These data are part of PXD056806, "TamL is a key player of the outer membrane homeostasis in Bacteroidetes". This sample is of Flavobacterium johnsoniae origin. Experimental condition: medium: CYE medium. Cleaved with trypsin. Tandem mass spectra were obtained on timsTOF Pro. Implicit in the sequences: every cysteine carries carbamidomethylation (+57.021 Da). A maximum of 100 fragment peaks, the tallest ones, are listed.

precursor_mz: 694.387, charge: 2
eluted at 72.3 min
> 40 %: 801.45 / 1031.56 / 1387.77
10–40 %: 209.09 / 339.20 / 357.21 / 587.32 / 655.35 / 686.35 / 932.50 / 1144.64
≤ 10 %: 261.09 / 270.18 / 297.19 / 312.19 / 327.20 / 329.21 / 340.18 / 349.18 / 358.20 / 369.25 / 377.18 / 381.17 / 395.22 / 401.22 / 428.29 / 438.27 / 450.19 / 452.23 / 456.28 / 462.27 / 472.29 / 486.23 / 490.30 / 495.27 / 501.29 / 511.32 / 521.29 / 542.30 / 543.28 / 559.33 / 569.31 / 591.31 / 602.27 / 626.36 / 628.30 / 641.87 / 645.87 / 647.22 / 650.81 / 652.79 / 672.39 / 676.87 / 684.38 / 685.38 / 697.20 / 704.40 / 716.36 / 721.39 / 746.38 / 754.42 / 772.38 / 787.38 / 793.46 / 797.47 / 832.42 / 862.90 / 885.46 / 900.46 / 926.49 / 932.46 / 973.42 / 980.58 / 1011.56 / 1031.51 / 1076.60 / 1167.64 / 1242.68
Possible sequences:
1) DKLVMPLEMAIK (confidence 0.99)
Modifications: none
Formula: C62H110N14O17S2
Cleavages seen: 7 of 11
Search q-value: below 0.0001
From protein: NADH-quinone oxidoreductase subunit I (nuoI, A0A1M5H5T6)
Organism: Flavobacterium johnsoniae
Observed mass: 1386.759 Da
Order not fixed by the main ion series: D1-K2, M9-K12
Identified fragments:
261.09  internal EM
329.21  a3
339.20  b3-H2O
340.18  b3-NH3
357.21  b3
401.22  y7++
438.27  b4-H2O
456.28  b4
462.27  y4
472.29  internal KLVM
559.33  a5
569.31  b5-H2O
587.32  b5
591.31  y5
684.38  b6
685.38  precursor-H2O++
704.40  y6
797.47  b7
801.45  y7
926.49  b8
932.50  y8
1031.56  y9
1144.64  y10
1387.77  precursor